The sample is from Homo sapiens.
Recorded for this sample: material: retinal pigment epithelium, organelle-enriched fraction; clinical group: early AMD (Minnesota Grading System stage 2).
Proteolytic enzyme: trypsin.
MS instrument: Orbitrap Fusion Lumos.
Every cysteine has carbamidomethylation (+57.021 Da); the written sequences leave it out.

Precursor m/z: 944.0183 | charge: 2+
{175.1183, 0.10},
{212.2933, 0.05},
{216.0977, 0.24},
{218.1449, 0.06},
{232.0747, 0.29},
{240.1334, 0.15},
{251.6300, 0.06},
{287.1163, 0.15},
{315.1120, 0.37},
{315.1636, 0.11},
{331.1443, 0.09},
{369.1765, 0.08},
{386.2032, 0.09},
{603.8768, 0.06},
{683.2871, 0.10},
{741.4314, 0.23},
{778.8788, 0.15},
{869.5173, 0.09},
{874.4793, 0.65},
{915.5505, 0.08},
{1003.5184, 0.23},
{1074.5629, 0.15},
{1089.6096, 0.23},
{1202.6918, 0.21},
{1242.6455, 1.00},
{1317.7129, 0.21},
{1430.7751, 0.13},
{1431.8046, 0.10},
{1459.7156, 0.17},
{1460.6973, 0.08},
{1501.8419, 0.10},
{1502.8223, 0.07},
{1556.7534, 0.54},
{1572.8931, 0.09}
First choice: SQVAALDLGYKPGVEAIR
Estimated probability: 99%
Elemental formula: C84H139N23O26
Error: -2.2 ppm
Share of listed intensity explained: 29%
Cleavages seen: 10 of 17
Precursor neutral mass: 1886.022 Da
Ion assignments: b2 at 216.0977 | y7 at 741.4314 | y10 at 1089.6096 | y12 at 1317.7129 | y11 at 1202.6918 | y13 at 1430.7751 | b3 at 315.1636 | y14 at 1501.8419 | y1 at 175.1183 | b4 at 386.2032 | y15 at 1572.8931 | y8 at 869.5173 | b4-NH3 at 369.1765